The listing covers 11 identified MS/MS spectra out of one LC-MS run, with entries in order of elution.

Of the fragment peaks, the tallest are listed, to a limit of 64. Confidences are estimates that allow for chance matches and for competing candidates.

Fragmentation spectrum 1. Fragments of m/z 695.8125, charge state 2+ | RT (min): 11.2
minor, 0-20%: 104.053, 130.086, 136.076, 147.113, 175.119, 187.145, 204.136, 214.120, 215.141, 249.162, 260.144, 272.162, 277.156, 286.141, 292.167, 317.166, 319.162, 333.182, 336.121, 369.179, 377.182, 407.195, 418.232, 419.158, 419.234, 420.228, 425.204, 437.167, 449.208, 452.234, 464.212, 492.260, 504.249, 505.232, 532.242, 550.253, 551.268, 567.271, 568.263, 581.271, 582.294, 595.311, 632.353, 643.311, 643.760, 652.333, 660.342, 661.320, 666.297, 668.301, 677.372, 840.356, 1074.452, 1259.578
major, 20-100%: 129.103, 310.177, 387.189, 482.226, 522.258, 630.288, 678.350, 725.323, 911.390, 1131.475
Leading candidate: MKGYADGSYGGER
How sure: secure, 99%
Molecular formula: C58H87N17O21S
Monoisotopic mass: 1389.5983 Da
Cleavages seen: 9 of 12
Peak assignments:
ion	m/z
M immonium	104.05
Y immonium	136.08
y1	175.12
b2	260.14
b3	317.17
internal KGYA	420.23
b5	551.27
y5	581.27
y12++	630.29
b6	666.30
y6	668.30
y7	725.32
y8	840.36
y9	911.39
y10	1074.45
y11	1131.48
y12	1259.58

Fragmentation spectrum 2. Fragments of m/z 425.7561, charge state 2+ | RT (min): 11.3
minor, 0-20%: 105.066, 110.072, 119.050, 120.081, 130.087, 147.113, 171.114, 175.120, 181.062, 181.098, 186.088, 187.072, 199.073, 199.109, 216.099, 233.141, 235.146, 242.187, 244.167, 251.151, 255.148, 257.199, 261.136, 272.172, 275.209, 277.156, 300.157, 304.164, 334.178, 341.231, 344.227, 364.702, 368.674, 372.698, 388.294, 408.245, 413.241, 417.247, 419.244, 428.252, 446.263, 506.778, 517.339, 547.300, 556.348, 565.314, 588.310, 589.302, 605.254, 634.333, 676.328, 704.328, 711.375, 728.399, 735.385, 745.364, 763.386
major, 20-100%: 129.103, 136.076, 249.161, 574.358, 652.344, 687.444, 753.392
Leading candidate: YLGELKK
How sure: secure, 99%
Molecular formula: C40H67N9O11
Monoisotopic mass: 849.4960 Da
Cleavages seen: 6 of 6
Peak assignments:
ion	m/z
y1-H2O	129.10
y1-NH3	130.09
Y immonium	136.08
y1	147.11
internal LG	171.11
internal GE	187.07
internal LK	242.19
a2	249.16
y2-H2O	257.20
y2	275.21
b2	277.16
internal LGE	300.16
b3	334.18
y6++	344.23
y3	388.29
internal LGEL	413.24
prec-NH3++	417.25
internal GELK	428.25
y4	517.34
y5-H2O	556.35
y5	574.36
y6	687.44

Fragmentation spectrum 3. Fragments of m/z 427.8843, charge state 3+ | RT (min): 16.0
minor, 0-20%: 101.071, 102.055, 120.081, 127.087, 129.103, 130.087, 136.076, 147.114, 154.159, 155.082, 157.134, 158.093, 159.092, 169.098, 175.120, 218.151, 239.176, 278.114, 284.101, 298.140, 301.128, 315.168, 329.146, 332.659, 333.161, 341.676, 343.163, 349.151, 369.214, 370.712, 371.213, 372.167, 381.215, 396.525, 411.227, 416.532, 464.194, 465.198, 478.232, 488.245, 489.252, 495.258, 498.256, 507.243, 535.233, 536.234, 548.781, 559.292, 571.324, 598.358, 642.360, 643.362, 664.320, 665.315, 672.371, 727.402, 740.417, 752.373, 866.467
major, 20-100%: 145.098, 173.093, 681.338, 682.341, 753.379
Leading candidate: NATEEAKDYLK
How sure: probable, 90%
Molecular formula: C55H88N14O21
Monoisotopic mass: 1280.6248 Da
Cleavages seen: 5 of 10
Peak assignments:
ion	m/z
E immonium	102.06
y1-H2O	129.10
y1-NH3	130.09
Y immonium	136.08
y1	147.11
a2	158.09
y6++	369.21
y8-H2O++	489.25
y8++	498.26
y9++	548.78
y7	866.47
Probable co-eluting peptide: TAWNYAK, 2+, precursor 427.22. Ions: b2 173.09, y2 218.15, y3 381.22, y4 495.26, y5 681.34, y6 752.37

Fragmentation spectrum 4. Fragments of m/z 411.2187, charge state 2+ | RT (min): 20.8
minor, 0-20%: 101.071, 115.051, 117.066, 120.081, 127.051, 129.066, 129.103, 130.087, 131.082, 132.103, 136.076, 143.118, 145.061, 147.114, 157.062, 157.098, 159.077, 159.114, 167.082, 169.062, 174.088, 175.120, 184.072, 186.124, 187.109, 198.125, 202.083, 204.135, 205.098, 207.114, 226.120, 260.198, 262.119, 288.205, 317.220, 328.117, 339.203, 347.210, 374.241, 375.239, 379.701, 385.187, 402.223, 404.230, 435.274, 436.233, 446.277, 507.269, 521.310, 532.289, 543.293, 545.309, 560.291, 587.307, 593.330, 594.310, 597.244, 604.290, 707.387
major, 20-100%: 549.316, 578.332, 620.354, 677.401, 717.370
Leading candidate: NSANFRI
How sure: secure, 99%
Molecular formula: C35H56N12O11
Monoisotopic mass: 820.4192 Da
Cleavages seen: 6 of 6
Peak assignments:
ion	m/z
F immonium	120.08
y1	132.10
a2	174.09
b2-H2O	184.07
b2	202.08
y2	288.21
y3	435.27
y4-NH3	532.29
y4	549.32
y5	620.35
y6	707.39
Probable co-eluting peptide: GSVGFGLGK, 2+, precursor 411.23. Ions: b2 145.06, y1 147.11, y2 204.14, y3 317.22, y4 374.24, y5 521.31, y6 578.33, y7 677.40

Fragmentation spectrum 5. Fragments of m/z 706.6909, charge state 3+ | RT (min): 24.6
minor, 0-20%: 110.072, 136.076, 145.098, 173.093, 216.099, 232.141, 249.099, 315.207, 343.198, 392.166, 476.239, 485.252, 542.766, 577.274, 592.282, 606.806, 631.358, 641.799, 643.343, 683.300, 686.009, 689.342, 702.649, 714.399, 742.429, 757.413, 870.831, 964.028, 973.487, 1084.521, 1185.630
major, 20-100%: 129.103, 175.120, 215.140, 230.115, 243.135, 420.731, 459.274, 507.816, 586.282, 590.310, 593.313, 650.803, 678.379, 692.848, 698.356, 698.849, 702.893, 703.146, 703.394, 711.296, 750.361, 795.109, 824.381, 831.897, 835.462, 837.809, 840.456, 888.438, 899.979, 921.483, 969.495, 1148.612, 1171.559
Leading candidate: TAGLLYDTAPEDVTPDQRR
How sure: secure, 99%
Molecular formula: C90H144N26O33
Monoisotopic mass: 2117.0389 Da
Cleavages seen: 8 of 18
Peak assignments:
ion	m/z
Y immonium	136.08
a2	145.10
b2	173.09
y1	175.12
b3	230.12
a4	315.21
b4	343.20
y10++	606.81
y12++	692.85
y13++	750.36
y14++	831.90
y15++	888.44
y17++	973.49

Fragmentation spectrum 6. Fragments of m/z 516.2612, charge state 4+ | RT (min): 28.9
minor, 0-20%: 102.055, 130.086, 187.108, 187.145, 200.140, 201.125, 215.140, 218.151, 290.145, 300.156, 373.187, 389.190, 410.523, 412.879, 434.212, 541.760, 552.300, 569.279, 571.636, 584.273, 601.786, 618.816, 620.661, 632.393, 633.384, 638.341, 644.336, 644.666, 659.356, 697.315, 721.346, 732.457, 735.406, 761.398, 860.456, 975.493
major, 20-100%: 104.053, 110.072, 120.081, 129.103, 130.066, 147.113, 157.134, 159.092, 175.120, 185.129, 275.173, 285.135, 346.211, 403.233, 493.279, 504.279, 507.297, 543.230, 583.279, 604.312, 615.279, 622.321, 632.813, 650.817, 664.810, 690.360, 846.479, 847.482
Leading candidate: FHSGNPFTAKDVAWTLDR
How sure: secure, 99%
Molecular formula: C94H136N26O27
Monoisotopic mass: 2061.0068 Da
Cleavages seen: 12 of 17
Peak assignments:
ion	m/z
H immonium	110.07
F immonium	120.08
W immonium	159.09
y1	175.12
b2	285.14
y2	290.15
y3	403.23
y4	504.28
b5	543.23
y9++	552.30
b11++	601.79
y11++	638.34
y5	690.36
y6	761.40
y7	860.46
y8	975.49

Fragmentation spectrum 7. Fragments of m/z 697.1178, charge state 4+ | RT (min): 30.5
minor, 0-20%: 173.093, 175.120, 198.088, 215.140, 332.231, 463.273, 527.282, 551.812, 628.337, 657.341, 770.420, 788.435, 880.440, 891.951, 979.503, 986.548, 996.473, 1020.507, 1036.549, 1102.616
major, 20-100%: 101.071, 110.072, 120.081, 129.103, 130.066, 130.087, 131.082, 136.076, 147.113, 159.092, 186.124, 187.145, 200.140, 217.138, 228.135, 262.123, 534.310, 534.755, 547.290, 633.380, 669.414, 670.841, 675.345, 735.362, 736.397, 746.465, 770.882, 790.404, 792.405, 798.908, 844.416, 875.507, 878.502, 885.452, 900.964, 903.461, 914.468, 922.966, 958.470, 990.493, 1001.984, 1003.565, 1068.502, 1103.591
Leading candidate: EAFKAAGLDPDKAPANWQELVAMGKK
How sure: secure, 99%
Molecular formula: C125H197N33O37S
Monoisotopic mass: 2784.4269 Da
Cleavages seen: 14 of 25
Peak assignments:
ion	m/z
Q immonium	101.07
F immonium	120.08
y1-H2O	129.10
y1-NH3	130.09
y1	147.11
W immonium	159.09
a2	173.09
internal GK	186.12
internal KA	200.14
y3	332.23
y4	463.27
y5	534.31
b5	547.29
y17+++	628.34
y6	633.38
b7-H2O	657.34
b7	675.35
y13++	736.40
y7	746.47
b8-H2O	770.42
b8	788.44
b16++	798.91
y8	875.51
b9-H2O	885.45
b17++	891.95
b9	903.46
y9-NH3	986.55
y9	1003.57
b19++	1020.51

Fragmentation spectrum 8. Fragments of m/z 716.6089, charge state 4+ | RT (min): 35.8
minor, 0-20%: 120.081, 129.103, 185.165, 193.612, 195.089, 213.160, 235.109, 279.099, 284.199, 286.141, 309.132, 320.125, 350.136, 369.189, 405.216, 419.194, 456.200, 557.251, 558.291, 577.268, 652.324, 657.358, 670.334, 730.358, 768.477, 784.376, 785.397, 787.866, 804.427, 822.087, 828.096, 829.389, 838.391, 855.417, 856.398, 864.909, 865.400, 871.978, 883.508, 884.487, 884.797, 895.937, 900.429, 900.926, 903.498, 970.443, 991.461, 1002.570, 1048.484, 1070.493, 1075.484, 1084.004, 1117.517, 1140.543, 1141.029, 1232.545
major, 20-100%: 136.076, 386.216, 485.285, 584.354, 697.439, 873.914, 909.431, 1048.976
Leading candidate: GHNFTLNADFDKVDTAAYDALVVPGGR
How sure: secure, 99%
Molecular formula: C127H191N35O41
Monoisotopic mass: 2862.3937 Da
Cleavages seen: 21 of 26
Peak assignments:
ion	m/z
F immonium	120.08
Y immonium	136.08
internal LV-CO	185.17
y4++	193.61
b2	195.09
internal LV	213.16
internal AY	235.11
internal YD	279.10
internal ALV	284.20
b3	309.13
internal AYD	350.14
y4-NH3	369.19
y4	386.22
b4	456.20
y5	485.29
b5	557.25
y6	584.35
b6-H2O	652.32
b6	670.33
y7	697.44
b13++	730.36
y8	768.48
b7	784.38
b14++	787.87
b15-H2O++	829.39
b15++	838.39
b8	855.42
b16-H2O++	864.91
b16-NH3++	865.40
b16++	873.91
y9	883.51
b17-H2O++	900.43
b17-NH3++	900.93
b17++	909.43
b9	970.44
b19++	1048.48
b20-NH3++	1075.48
b20++	1084.00
b10	1117.52
b21++	1140.54
b11	1232.55

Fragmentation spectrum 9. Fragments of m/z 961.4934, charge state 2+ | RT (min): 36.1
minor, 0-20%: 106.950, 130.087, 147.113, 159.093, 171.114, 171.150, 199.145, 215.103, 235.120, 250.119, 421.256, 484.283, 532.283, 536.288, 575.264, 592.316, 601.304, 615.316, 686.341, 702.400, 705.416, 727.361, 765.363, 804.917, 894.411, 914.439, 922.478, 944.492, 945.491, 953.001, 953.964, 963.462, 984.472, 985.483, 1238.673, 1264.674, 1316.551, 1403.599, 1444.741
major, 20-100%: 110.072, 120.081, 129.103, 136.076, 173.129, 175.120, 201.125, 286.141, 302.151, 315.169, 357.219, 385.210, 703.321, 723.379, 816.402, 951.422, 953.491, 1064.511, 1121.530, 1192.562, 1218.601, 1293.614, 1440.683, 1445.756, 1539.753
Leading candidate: TVNYPLLHAWYMNTAK
How sure: probable, 90%
Molecular formula: C90H132N22O23S
Monoisotopic mass: 1920.9556 Da
Cleavages seen: 6 of 15
Peak assignments:
ion	m/z
H immonium	110.07
y1-H2O	129.10
y1-NH3	130.09
Y immonium	136.08
y1	147.11
W immonium	159.09
a2	173.13
b2	201.13
b3	315.17
y8	984.47
y8 isotope	985.48
y9	1121.53
y12	1444.74

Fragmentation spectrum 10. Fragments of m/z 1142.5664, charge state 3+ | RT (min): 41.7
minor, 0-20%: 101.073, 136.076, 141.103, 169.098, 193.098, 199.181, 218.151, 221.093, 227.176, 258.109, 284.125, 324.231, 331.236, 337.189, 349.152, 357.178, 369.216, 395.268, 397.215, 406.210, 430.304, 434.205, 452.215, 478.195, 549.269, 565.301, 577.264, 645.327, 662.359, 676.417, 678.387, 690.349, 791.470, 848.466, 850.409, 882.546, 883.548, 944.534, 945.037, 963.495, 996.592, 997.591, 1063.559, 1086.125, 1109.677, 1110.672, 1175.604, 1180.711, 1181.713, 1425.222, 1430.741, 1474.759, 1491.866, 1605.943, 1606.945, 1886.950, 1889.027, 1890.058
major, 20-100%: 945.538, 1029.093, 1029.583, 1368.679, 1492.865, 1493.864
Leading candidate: GYQEVLPSTQEGLHPIDMPEGLADGDLAFGIR
How sure: probable, 90%
Molecular formula: C151H233N39O50S
Monoisotopic mass: 3424.6609 Da
Cleavages seen: 10 of 31
Peak assignments:
ion	m/z
Q immonium	101.07
Y immonium	136.08
a2	193.10
b2	221.09
internal PEG	284.13
b3	349.15
internal QEV	357.18
b4	478.20
a5	549.27
y11-H2O++	565.30
b5	577.26
y6	676.42
b6	690.35
y8	848.47
y9	963.50
y26++	1368.68
y27++	1425.22
y14	1430.74
y28++	1474.76
y18	1886.95

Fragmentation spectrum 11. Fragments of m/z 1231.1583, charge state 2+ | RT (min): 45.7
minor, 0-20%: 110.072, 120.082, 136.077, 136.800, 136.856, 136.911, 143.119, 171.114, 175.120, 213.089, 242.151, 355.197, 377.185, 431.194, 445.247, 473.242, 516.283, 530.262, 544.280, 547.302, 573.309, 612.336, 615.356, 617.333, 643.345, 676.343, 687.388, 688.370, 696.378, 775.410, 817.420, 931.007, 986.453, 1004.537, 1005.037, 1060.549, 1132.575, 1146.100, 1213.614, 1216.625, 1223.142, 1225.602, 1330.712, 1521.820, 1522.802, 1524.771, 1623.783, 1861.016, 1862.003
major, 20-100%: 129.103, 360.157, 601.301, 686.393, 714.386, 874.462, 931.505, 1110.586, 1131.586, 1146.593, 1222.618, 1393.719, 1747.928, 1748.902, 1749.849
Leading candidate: GIAPDFIPEKYVAEGVVEGMLAR
How sure: secure, 99%
Molecular formula: C112H177N27O33S
Monoisotopic mass: 2460.2723 Da
Cleavages seen: 14 of 22
Peak assignments:
ion	m/z
F immonium	120.08
Y immonium	136.08
a2	143.12
b2	171.11
y1	175.12
internal PD	213.09
b3	242.15
internal PEK	355.20
internal PDF	360.16
internal APDF	431.19
internal PDFI	473.24
y5	547.30
a6	573.31
b6	601.30
internal PEKYV	617.33
y6	676.34
a7	686.39
y13-H2O++	688.37
b7-H2O	696.38
b7	714.39
y7	775.41
y15-NH3++	817.42
y16++	874.46
y17++	931.01
y9	931.51
y18++	1004.54
y18++ isotope	1005.04
y10	1060.55
y20++	1110.59
y11	1131.59
y21++	1146.10
y21++ isotope	1146.59
b11-H2O	1213.61
prec-NH3++	1222.62
b12	1330.71
y13	1393.72
y14	1521.82
y16	1747.93
y17	1861.02

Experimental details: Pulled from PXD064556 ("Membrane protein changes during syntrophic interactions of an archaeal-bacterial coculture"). The study's record names Nitratidesulfovibrio vulgaris str. Hildenborough and Methanococcus maripaludis S2. Experimental condition: material: whole cells; medium: CCMA medium, anaerobic, 37 °C; time: stationary phase. Proteolysis was carried out with trypsin. Peptides were fragmented with HCD and the spectra were recorded on Orbitrap Exploris 480.